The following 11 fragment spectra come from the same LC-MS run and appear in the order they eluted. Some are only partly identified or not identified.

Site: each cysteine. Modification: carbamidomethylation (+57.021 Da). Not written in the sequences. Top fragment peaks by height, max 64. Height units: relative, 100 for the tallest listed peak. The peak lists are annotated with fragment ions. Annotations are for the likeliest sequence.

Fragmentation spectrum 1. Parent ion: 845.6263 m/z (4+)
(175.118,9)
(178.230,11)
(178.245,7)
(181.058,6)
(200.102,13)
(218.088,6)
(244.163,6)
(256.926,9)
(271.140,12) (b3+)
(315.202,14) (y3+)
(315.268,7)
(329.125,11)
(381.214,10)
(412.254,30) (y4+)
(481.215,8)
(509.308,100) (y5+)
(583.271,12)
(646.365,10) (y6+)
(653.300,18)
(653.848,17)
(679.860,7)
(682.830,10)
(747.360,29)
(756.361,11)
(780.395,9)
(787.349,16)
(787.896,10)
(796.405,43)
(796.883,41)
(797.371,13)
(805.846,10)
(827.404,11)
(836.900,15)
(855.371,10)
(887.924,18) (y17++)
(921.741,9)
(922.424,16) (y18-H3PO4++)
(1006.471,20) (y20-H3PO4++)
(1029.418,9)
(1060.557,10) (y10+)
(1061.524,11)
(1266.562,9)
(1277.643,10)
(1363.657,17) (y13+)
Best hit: AAQCSVATGASGHAPAS[Phospho]PDAQSSENQATHPPPAK picked at isotope +1
Posterior probability: 0.90
Runners-up: -
Bonds covered: 8 of 33 | Protein match: Potassium channel tetramerisation domain containing 18 (Kctd18, E0CZ26)

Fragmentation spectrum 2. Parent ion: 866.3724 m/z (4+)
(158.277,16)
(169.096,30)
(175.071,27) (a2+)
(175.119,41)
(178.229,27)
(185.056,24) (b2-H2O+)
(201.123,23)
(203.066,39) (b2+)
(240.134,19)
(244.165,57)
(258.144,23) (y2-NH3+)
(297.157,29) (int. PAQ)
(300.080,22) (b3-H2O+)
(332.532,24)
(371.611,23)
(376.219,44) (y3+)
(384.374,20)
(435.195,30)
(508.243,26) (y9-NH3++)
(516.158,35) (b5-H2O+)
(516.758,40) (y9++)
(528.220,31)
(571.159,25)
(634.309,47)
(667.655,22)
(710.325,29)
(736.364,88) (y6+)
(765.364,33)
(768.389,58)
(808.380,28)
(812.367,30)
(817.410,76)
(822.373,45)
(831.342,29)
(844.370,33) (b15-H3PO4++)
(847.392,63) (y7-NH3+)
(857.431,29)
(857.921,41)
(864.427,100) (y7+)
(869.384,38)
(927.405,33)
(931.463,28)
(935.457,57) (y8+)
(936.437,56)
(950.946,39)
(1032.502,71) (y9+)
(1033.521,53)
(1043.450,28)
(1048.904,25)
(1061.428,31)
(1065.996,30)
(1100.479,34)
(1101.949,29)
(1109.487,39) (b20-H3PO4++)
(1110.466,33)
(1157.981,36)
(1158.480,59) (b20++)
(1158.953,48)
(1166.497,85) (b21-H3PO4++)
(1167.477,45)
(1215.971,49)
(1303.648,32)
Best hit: DSDSEVSQNHS[Phospho]PHRESLSENNPAQSCLTQK picked at isotope +1
Posterior probability: 0.40
Runners-up: DSDSEVS[Phospho]QNHSPHRESLSENNPAQSCLTQK picked at isotope +1, probability 0.10; DSDS[Phospho]EVSQNHSPHRESLSENNPAQSCLTQK picked at isotope +1, probability 0.10; DSDSEVSQNHSPHRES[Phospho]LSENNPAQSCLTQK picked at isotope +1, probability 0.10

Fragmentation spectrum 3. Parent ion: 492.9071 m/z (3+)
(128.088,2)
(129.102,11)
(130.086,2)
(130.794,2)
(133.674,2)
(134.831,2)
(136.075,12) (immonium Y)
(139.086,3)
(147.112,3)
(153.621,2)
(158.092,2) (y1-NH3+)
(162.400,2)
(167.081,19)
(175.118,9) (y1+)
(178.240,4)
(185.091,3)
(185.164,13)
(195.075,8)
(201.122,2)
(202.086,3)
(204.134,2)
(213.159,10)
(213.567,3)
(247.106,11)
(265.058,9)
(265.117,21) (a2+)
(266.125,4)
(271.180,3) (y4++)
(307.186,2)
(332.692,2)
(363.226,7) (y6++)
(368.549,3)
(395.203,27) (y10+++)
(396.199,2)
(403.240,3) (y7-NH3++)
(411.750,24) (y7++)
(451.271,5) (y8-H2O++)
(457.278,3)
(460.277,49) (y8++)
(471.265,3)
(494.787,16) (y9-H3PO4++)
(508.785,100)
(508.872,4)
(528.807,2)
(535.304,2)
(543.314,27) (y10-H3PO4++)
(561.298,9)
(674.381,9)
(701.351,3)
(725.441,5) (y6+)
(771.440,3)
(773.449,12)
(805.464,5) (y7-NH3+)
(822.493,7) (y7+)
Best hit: EYPS[Phospho]PPPSPLRR picked at isotope +1
Posterior probability: 0.85
Runners-up: -
Bonds covered: 6 of 11 | Protein match: Protein TANC2 (Tanc2, A2A690)

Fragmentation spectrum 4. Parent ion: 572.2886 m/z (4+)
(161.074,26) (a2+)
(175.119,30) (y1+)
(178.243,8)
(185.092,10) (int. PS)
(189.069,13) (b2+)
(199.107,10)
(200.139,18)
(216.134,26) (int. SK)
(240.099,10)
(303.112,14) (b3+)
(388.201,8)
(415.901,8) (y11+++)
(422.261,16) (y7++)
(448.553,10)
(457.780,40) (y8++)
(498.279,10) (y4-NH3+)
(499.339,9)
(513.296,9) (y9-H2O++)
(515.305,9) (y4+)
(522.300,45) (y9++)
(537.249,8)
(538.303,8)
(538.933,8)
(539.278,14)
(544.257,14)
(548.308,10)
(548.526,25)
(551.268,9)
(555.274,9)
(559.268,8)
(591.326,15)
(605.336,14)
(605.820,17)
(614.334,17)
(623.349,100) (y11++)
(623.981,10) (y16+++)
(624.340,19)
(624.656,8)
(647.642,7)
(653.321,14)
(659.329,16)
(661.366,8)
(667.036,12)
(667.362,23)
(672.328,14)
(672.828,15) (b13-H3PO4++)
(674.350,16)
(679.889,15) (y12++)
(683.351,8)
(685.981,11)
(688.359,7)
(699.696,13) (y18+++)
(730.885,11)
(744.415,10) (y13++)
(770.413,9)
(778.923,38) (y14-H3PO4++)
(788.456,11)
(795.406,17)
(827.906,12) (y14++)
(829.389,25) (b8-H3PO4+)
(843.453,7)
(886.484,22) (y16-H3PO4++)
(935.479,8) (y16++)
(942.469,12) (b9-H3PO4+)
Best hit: GMNISKS[Phospho]EITTEASLKPSRR picked at isotope +1
Posterior probability: 0.98
Runners-up: -
Bonds covered: 12 of 19 | Protein match: Anoctamin-3 (Ano3, A2AHL1)

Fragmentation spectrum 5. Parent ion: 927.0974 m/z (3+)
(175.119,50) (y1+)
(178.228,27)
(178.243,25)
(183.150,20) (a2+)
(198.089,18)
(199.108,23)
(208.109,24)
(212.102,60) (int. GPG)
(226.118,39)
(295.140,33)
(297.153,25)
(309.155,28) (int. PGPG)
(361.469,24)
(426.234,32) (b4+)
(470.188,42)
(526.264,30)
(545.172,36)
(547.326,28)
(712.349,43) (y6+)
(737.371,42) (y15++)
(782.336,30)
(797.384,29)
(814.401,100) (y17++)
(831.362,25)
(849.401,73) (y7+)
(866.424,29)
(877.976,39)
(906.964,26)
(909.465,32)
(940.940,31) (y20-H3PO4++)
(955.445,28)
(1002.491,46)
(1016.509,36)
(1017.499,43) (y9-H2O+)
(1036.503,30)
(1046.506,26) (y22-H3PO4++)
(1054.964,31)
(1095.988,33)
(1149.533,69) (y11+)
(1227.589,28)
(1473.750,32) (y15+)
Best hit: LPNTYPNS[Phospho]PSPGPGGLGGSVHYATMAR picked at isotope +1
Posterior probability: 0.45
Runners-up: LPNTYPNSPS[Phospho]PGPGGLGGSVHYATMAR picked at isotope +1, probability 0.45
Protein match: Dedicator of cytokinesis protein 7 (Dock7, Q8R1A4)

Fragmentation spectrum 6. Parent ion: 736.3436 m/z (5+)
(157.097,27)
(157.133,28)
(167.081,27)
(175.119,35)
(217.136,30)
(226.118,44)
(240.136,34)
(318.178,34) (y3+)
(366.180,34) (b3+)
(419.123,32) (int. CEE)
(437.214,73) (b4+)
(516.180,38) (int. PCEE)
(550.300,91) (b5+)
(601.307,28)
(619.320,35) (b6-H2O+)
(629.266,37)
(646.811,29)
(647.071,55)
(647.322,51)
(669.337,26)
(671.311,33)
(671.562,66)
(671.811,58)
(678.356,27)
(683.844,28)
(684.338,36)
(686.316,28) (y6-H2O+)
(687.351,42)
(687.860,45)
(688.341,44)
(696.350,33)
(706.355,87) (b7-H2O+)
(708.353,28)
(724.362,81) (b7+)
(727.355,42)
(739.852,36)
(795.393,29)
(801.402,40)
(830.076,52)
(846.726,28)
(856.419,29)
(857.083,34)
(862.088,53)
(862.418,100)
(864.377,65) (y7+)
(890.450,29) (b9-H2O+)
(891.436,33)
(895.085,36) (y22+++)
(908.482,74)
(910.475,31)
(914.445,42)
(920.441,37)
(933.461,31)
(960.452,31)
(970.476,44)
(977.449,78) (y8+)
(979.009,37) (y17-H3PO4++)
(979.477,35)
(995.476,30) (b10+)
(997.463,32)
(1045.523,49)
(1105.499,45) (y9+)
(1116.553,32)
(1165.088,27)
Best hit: LDHALSSPSSPCEEIKN[Deamidated]LS[Phospho]LEAIQLCDRDGNK
Posterior probability: 0.40
Runners-up: LDHALSSPSSPCEEIKNLS[Phospho]LEAIQLCDRDGNK picked at isotope +1, probability 0.40; LDHALSSPSS[Phospho]PCEEIKNLSLEAIQLCDRDGNK picked at isotope +1, probability 0.05
Protein match: Phytanoyl-CoA hydroxylase-interacting protein-like (Phyhipl, Q8BGT8)

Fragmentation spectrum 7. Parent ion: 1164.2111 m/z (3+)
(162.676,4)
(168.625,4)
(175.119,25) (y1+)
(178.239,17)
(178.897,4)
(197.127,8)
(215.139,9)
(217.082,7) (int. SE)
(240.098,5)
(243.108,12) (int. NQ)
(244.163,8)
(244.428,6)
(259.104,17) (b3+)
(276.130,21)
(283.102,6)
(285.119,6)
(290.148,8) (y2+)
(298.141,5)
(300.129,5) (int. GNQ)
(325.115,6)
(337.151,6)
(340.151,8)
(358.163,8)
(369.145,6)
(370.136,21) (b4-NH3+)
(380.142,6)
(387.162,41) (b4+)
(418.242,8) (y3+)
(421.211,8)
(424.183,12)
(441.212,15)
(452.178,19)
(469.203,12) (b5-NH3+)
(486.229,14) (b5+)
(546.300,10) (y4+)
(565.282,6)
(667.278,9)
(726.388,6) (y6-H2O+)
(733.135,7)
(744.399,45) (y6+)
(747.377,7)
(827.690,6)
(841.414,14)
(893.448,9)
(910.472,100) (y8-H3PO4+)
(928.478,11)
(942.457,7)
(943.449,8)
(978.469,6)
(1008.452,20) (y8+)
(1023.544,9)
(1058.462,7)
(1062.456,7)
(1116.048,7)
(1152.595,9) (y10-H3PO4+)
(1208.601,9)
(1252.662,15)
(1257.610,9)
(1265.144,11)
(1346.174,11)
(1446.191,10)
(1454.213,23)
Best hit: SGNQVSEYISNTFLDKQNDVEIPS[Phospho]PTQKDR picked at isotope +1
Posterior probability: 0.90
Runners-up: -
Bonds covered: 9 of 29 | Protein match: Phosphodiesterase (Pde4b, B1AWC9)

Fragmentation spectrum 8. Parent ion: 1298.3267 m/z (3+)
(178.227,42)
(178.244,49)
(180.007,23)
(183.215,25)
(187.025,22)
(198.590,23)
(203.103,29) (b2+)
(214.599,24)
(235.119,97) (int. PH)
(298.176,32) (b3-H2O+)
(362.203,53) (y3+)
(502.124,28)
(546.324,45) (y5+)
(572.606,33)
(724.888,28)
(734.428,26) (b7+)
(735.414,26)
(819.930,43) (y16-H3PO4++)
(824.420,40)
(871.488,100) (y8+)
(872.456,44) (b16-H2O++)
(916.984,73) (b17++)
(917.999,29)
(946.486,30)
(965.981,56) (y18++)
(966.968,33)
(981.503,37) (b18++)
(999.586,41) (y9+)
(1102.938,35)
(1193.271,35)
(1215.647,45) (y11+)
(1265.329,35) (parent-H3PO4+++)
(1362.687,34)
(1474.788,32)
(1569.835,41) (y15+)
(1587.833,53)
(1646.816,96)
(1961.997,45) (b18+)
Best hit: TTIPHALLTWRPTSGEAEPPS[Phospho]PSAVSEKPLDAISQK picked at isotope +1
Posterior probability: 0.85
Runners-up: -
Bonds covered: 10 of 35 | Protein match: Brefeldin A-inhibited guanine nucleotide-exchange protein 1 (Arfgef1, G3X9K3)

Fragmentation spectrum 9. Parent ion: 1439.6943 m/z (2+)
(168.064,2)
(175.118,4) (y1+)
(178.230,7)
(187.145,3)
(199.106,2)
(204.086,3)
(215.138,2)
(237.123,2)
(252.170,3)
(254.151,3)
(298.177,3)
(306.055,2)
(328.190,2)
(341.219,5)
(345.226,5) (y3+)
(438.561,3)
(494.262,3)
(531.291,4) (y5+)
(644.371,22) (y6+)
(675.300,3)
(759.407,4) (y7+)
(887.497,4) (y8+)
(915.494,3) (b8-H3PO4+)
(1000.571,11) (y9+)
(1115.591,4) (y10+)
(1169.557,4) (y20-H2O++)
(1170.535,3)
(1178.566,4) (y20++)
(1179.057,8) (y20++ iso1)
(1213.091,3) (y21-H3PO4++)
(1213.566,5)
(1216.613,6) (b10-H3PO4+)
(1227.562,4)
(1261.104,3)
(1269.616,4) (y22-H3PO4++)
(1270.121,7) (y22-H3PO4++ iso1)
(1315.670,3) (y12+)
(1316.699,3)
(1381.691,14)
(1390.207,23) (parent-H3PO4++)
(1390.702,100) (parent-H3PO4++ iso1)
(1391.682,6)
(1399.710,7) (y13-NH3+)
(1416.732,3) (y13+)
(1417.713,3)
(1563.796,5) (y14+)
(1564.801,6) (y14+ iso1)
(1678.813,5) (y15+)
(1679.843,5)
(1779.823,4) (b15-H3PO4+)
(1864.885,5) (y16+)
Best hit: LKIS[Phospho]PEQHWDFTAEDLKDLGEIGR picked at isotope +1
Posterior probability: 0.99
Runners-up: -
Bonds covered: 14 of 23 | Protein match: Dual specificity mitogen-activated protein kinase kinase 4 (Map2k4, P47809)

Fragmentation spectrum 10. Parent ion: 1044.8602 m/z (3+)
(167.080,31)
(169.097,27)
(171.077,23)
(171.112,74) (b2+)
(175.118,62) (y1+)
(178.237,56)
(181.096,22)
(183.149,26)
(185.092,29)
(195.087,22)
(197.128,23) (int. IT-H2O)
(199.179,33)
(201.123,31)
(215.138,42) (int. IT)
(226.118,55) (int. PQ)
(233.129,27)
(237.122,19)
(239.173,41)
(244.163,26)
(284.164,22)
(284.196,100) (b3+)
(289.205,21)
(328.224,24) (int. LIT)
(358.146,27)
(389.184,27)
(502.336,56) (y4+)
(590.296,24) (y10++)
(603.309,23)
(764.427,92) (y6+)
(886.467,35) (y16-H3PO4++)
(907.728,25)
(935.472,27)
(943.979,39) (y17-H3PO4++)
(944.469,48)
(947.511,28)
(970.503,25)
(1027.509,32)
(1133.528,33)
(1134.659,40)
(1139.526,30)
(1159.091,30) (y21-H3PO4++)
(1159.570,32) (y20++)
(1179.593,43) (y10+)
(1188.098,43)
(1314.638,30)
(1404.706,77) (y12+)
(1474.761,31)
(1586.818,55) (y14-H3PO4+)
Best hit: AVLITYGPYAVN[Deamidated]GKIS[Phospho]PQSNVDFDLTLR
Posterior probability: 0.90
Runners-up: -
Error: +0.2 ppm | Bonds covered: 8 of 27 | Protein match: Methyltransferase-like 26 (Mettl26, Q9DCS2)

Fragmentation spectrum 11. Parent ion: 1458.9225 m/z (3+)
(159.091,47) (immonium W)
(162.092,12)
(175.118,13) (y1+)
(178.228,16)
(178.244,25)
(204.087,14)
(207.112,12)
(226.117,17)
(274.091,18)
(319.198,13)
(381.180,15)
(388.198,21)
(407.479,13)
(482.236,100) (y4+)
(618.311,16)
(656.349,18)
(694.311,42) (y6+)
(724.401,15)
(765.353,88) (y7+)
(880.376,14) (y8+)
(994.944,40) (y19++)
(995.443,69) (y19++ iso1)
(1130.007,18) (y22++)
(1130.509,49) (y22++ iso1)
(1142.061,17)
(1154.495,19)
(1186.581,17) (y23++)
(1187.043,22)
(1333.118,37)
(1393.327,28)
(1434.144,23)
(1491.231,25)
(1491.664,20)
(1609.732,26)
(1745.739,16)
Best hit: ATGWWS[Phospho]SDDNLDS[Phospho]DSGFLGGRPPGEPGGPFCLDAPDGSYR picked at isotope +2
Posterior probability: 0.10
Runners-up: ATGWWS[Phospho]SDDNLDSDS[Phospho]GFLGGRPPGEPGGPFCLDAPDGSYR picked at isotope +2, probability 0.10; ATGWWSS[Phospho]DDNLDS[Phospho]DSGFLGGRPPGEPGGPFCLDAPDGSYR picked at isotope +2, probability 0.05; ATGWWS[Phospho]S[Phospho]DDNLDSDSGFLGGRPPGEPGGPFCLDAPDGSYR picked at isotope +2, probability 0.05

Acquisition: The sample was sourced from Mus musculus. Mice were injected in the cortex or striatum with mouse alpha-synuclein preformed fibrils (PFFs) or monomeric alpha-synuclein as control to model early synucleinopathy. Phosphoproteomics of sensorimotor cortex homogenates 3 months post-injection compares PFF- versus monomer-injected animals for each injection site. Sample conditions: strain: C57; material: sensorimotor cortex homogenate; treatment: alpha-synuclein preformed fibrils; time: 3 months post-injection; extract: phosphopeptide enrichment (PolyMAC). Proteins were proteolysed with trypsin. Acquired on Orbitrap Fusion Lumos with HCD.